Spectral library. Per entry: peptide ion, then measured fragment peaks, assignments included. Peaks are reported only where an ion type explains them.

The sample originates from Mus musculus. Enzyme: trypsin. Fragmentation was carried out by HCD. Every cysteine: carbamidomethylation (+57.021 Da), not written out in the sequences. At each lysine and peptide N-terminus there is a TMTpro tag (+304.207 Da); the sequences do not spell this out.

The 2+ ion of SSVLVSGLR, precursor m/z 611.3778
158.093 23 y1-NH3
175.119 100 y1
271.177 15 y2-NH3
305.215 17 cleaved tag
328.198 17 y3-NH3
392.247 25 b1
415.230 21 y4-NH3
432.257 14 y4
479.279 19 b2
550.353 12 a3
578.347 56 b3
602.373 73 parent-H2O(2+)
644.407 14 y6
691.431 80 b4
743.480 12 y7
790.499 59 b5
830.510 31 y8
877.533 23 b6
916.540 14 b7-H2O
934.554 32 b7
1047.636 26 b8
Probability correct: 0.99